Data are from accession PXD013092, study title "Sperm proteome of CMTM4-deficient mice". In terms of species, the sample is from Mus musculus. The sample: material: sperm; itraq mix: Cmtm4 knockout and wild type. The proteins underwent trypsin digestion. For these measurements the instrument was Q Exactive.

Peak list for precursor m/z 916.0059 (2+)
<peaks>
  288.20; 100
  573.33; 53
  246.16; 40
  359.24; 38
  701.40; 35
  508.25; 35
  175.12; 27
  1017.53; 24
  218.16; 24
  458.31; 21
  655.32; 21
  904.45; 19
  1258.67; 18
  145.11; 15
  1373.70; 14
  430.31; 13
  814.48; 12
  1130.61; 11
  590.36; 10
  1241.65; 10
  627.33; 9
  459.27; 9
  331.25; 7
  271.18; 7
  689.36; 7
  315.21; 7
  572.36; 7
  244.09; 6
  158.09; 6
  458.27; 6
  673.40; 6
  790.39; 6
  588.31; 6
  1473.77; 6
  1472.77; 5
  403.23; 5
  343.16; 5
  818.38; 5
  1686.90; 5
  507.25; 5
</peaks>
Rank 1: (itraq4)-TLVDQILSQTANDLR
Confidence: 99%
Bonds covered: 12 of 14
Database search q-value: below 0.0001
Protein match: Tektin-1 (Tekt1, Q9DAJ2)
Position in protein: 240-254
Organism: Mus musculus
Residues the ladder does not order: S8-Q9, A11-N12
Fragment annotation:
* 175.12 = y1
* 288.20 = y2
* 403.23 = y3
* 588.31 = y5
* 689.36 = y6
* 904.45 = y8
* 1017.53 = y9
* 1130.61 = y10
* 1258.67 = y11
* 1373.70 = y12
* 1472.77 = y13
* 246.16 = b1
* 359.24 = b2
* 458.31 = b3
* 573.33 = b4
* 701.40 = b5
* 814.48 = b6
* 158.09 = y1-17
* 271.18 = y2-17
* 1241.65 = y11-17
* 218.16 = a1
* 331.25 = a2
* 430.31 = a3
* 673.40 = a5
* 244.09 = int(DQ)
* 343.16 = int(VDQ)
* 145.11 = whole tag
* 1473.77 = y13+i